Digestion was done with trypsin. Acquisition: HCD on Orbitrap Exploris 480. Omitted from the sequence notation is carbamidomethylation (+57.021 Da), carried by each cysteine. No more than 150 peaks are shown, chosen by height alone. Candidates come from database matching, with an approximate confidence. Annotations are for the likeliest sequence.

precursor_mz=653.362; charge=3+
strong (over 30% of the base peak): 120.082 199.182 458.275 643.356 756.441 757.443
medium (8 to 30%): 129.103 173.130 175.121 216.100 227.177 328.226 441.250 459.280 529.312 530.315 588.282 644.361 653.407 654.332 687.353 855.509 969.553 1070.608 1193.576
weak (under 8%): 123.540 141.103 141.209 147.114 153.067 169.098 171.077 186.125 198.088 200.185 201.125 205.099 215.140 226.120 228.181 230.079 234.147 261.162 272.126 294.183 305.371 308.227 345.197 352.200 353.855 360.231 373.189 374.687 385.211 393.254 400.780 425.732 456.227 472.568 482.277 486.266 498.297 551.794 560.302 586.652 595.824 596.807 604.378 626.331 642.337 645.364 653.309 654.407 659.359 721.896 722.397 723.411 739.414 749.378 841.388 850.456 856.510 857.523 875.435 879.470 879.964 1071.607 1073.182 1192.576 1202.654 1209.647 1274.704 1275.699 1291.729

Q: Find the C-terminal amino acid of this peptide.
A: The residue is arginine (R).

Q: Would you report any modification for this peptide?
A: No reportable modification.

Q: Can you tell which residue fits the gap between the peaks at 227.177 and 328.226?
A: Measured gap 101.049 versus residue mass 101.048: a match to threonine (T).

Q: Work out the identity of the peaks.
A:
175.121 → y1
458.275 → y4
529.312 → y5
643.356 → y6
756.441 → y7
855.509 → y8
969.553 → y9
1070.608 → y10
1274.704 → y12
721.896 → y14++
227.177 → b2
328.226 → b3
1202.654 → b12
441.250 → y4-NH3
626.331 → y6-NH3
739.414 → y7-NH3
498.297 → b5-H2O
723.411 → b8-H2O
199.182 → a2
141.103 → internal PA-CO
169.098 → internal PA
198.088 → internal TN-H2O
205.099 → internal GF
215.140 → internal LT
216.100 → internal TN
226.120 → internal PAG
373.189 → internal PAGF
588.282 → internal PAGFTN
120.082 → imm. F
200.185 → a2 iso1
228.181 → b2 iso1
459.280 → y4 iso1
530.315 → y5 iso1
644.361 → y6 iso1
645.364 → y6 iso2
722.397 → y14++ iso1
757.443 → y7 iso1
856.510 → y8 iso1
1071.607 → y10 iso1
1275.699 → y12 iso1

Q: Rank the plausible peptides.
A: LLTSTPAGFTNVLNAPSVR
Confidence: high, 99%

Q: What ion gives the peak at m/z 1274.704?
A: The signal at m/z 1274.704 is annotated y12: the last 12 residues (GFTNVLNAPSVR), charge 1+.

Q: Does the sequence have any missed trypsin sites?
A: No.

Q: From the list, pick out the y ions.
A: y1, y4, y5, y6, y7, y8, y9, y10, y12 and y14.

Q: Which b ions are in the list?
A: b2, b3 and b12.